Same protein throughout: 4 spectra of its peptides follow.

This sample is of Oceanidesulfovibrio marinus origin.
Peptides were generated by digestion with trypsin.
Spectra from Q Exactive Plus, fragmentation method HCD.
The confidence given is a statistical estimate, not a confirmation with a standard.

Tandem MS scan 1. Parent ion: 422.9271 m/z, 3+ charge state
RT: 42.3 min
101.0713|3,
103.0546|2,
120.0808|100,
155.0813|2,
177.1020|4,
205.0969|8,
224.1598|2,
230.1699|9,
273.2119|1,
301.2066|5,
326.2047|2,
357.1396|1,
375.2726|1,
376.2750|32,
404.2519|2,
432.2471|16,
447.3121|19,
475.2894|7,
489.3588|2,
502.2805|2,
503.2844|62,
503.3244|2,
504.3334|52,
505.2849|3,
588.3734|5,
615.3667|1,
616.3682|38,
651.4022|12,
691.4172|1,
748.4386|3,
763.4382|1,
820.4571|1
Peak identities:
m/z 376.2750: y1 +K(tmt)
m/z 447.3121: y2 +A
m/z 224.1598: y2(2+)
m/z 504.3334: y3 +G
m/z 651.4022: y4 +F
m/z 326.2047: y4(2+)
m/z 301.2066: b1 +(tmt)-A
m/z 432.2471: b2 +M
m/z 503.2844: b3 +A
m/z 616.3682: b4 +I
m/z 763.4382: b5 +F
m/z 820.4571: b6 +G
m/z 273.2119: a1
m/z 404.2519: a2
m/z 475.2894: a3
m/z 588.3734: a4
m/z 177.1020: internal FG-CO
m/z 205.0969: internal FG
m/z 120.0808: immonium F
m/z 230.1699: cleaved tag
Candidate peptides:
1) (tmt)-AMAIFGAK(tmt) [high]

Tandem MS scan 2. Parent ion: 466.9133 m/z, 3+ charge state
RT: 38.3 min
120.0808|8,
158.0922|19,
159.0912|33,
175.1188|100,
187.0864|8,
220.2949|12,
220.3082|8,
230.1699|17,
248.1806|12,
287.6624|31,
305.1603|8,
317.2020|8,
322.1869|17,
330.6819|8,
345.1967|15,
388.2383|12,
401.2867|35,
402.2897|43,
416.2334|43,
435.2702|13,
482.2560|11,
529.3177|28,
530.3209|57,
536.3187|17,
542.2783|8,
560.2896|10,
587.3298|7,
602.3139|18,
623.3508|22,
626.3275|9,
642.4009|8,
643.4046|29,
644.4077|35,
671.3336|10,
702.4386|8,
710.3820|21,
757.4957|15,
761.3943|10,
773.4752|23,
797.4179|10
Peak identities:
m/z 175.1188: y1 +R
m/z 322.1869: y2 +F
m/z 435.2702: y3 +L
m/z 536.3187: y4 +T
m/z 623.3508: y5 +S
m/z 710.3820: y6 +S
m/z 797.4179: y7 +S
m/z 345.1967: b1 +(tmt)-D
m/z 416.2334: b2 +A
m/z 602.3139: b3 +W
m/z 158.0922: y1-NH3
m/z 305.1603: y2-NH3
m/z 671.3336: b4-H2O
m/z 317.2020: a1
m/z 388.2383: a2
m/z 120.0808: immonium F
m/z 159.0912: immonium W
m/z 230.1699: cleaved tag
Candidate peptides:
1) (tmt)-DAWSSSTLFR [high]

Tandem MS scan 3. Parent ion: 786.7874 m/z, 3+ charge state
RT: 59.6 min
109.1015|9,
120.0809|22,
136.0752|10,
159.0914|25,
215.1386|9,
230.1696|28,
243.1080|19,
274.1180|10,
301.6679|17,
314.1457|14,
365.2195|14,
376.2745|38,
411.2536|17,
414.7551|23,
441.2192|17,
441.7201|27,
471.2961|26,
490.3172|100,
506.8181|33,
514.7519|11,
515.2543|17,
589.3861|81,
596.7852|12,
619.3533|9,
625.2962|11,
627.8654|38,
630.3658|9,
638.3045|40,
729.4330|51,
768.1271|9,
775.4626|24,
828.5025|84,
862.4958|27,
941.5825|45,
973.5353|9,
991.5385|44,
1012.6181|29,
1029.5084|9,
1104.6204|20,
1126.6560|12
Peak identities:
m/z 376.2745: y1 +K(tmt)
m/z 490.3172: y2 +N
m/z 589.3861: y3 +V
m/z 775.4626: y4 +W
m/z 862.4958: y5 +S
m/z 991.5385: y6 +E
m/z 1104.6204: y7 +I
m/z 630.3658: b4
m/z 729.4330: b5 +V
m/z 828.5025: b6 +V
m/z 941.5825: b7 +I
m/z 1012.6181: b8 +A
m/z 1126.6560: b9 +N
m/z 973.5353: y6-H2O
m/z 243.1080: internal NQ
m/z 274.1180: internal SW
m/z 314.1457: internal ANQ
m/z 159.0914: immonium W
m/z 230.1696: cleaved tag
Candidate peptides:
1) (tmt)-GIETVVIANQIESWVNK(tmt) [high]

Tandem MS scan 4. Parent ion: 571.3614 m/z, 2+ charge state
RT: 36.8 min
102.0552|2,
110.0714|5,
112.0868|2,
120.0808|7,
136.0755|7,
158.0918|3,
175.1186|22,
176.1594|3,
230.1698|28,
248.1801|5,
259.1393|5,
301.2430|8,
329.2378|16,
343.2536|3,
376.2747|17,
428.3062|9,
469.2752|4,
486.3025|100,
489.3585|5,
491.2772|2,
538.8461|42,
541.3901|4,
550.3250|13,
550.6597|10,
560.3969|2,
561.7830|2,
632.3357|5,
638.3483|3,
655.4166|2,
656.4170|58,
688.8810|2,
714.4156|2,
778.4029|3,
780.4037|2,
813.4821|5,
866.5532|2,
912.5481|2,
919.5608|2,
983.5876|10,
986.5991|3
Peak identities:
m/z 175.1186: y1 +R
m/z 486.3025: y4 +PIT
m/z 714.4156: y6 +ID
m/z 813.4821: y7 +V
m/z 329.2378: b1 +(tmt)-V
m/z 428.3062: b2 +V
m/z 541.3901: b3 +I
m/z 656.4170: b4 +D
m/z 866.5532: b6 +PI
m/z 158.0918: y1-NH3
m/z 259.1393: y2-NH3
m/z 469.2752: y4-NH3
m/z 301.2430: a1
m/z 112.0868: immonium R-NH3
m/z 230.1698: cleaved tag
Candidate peptides:
1) (tmt)-VVIDPITR [high]

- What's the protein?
  Periplasmic [NiFe] hydrogenase large subunit (DQK91_07035, A0A6P1ZIP9).

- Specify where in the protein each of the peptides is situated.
  VVIDPITR (12-19), DAWSSSTLFR (37-46), AMAIFGAK (212-219), GIETVVIANQIESWVNK (418-434).

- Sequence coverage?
  43/554 residues (8%).